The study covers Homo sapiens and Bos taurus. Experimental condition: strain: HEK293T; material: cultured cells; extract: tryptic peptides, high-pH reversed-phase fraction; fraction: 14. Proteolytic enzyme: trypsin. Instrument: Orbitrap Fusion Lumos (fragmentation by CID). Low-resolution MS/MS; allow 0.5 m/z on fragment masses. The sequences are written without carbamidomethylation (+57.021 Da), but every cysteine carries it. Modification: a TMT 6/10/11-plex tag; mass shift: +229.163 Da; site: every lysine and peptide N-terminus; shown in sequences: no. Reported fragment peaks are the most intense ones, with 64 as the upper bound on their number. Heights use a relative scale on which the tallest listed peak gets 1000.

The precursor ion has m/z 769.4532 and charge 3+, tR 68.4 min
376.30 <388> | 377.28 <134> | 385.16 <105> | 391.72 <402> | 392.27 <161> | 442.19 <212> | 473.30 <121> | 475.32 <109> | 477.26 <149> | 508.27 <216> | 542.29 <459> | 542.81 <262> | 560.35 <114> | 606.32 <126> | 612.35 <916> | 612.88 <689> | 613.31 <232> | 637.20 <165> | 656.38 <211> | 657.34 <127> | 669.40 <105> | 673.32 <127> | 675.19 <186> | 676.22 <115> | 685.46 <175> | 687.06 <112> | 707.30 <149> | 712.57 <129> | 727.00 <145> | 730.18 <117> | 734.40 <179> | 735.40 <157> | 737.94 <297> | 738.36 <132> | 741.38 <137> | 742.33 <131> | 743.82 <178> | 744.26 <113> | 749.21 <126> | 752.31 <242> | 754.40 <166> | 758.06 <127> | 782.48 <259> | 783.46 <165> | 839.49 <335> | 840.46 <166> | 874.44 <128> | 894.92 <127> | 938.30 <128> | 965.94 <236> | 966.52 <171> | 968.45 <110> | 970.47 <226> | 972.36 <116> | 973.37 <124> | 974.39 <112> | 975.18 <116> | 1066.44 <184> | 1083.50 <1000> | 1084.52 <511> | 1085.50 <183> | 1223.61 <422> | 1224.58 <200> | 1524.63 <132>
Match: TLNINGQIPTGEGPPLVK (prob. 0.90)
Formula: C98[13C]8H178N24[15N]2O30; Theoretical neutral mass: 2305.3411 Da; Precursor error: -1.5 ppm; Intensity explained: 47%; Cleavages seen: 8 of 17; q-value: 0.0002; Precursor neutral mass: 2305.338 Da; Residues whose order the peaks leave open: T1-Q7, P9-G11, P15-L16
Peak identities:
- y1, 376.30
- y1 iso1, 377.28
- y5 2+, 391.72
- y2, 475.32
- b8 2+, 542.29
- y10 2+, 612.35
- y4, 685.46
- b12 2+, 734.40
- y5, 782.48
- y5 iso1, 783.46
- y6, 839.49
- y6 iso1, 840.46
- b17 2+, 965.94
- y7, 968.45
- b7, 970.47
- b8, 1083.50
- b8 iso1, 1084.52
- y10, 1223.61
- y10 iso1, 1224.58
- b13, 1524.63